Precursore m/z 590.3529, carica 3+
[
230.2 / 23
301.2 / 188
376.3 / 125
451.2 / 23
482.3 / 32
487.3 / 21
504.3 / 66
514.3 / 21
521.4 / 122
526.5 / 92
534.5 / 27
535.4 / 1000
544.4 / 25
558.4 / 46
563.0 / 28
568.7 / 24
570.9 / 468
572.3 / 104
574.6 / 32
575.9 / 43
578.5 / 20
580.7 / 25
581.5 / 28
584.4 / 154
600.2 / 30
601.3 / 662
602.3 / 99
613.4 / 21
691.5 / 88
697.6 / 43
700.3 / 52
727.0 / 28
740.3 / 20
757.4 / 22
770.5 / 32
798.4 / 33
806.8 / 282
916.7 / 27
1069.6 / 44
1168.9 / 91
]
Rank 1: [+229.1629]-RSAPGGGSK[+42.0106]VPQK[+229.1629] (good)
Modifications: a TMT 6/10/11-plex tag on the N-terminus, acetylation on K9 and a TMT 6/10/11-plex tag on K13; Chemical formula: C71[13C]8H135N21[15N]2O22; Precursor mass error: +0.4 ppm; Bond coverage: 5 of 12; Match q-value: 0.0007; Precursor neutral mass: 1768.037 Da
Fragment annotation: 301.2 = y3^2, 376.3 = y1, 487.3 = y2-NH3, 504.3 = y2, 526.5 = b9-H2O^2 or b3-H2O, 535.4 = b9^2, 544.4 = b3, 575.9 = b10-H2O^2, 601.3 = y3, 602.3 = y3+i, 697.6 = b12^2, 700.3 = y4, 1069.6 = b9, 1168.9 = b10

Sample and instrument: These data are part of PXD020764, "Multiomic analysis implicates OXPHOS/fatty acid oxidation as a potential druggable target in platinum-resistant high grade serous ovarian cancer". In terms of species, the sample is from Homo sapiens. Recorded for this sample: material: cells; health: high grade serous ovarian cancer; extract: acetyl-lysine peptide enrichment (acetylome); multiplexed conditions: cell line pairs (platinum-sensitive and resistant), carboplatin 8 h, 24 h or vehicle, plus bridge channel. Proteins were proteolysed with trypsin. Fragment spectra were generated by CID and measured on Orbitrap Fusion. Fragments were measured at unit resolution, so match them within 0.5 m/z.